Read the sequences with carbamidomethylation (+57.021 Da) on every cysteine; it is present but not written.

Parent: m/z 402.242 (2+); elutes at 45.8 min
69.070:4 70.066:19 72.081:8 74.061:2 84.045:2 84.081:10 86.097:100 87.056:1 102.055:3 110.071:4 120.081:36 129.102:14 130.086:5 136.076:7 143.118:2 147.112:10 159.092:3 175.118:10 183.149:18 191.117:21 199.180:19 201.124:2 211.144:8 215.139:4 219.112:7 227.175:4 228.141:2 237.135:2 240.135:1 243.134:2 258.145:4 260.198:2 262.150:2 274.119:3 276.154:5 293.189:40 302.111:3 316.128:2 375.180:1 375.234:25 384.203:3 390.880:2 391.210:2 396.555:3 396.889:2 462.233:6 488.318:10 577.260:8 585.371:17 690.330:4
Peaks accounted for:
ion	m/z
imm(L/I)	86.097
y5(2+)	293.189
imm(F)	120.081
y3	375.234
a2	191.117
imm(P)	70.066
int. IL-28	199.180
int. PI-28	183.149
y5	585.371
y4	488.318
y1	175.118
int. PI	211.144
b2	219.112
int. IL	227.175
int. LS	201.124
y2	262.150
Best candidate: FAPILSR (low, 50%); FAPLISR (low, 50%)
Mass alone cannot separate the I and L versions.

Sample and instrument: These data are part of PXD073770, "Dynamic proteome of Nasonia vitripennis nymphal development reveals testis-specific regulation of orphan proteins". Taxon: Nasonia vitripennis. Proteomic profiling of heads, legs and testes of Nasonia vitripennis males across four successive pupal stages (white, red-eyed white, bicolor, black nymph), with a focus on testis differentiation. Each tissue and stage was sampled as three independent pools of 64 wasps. The peptides come from proteins digested with trypsin. Which instrument? Q Exactive HF.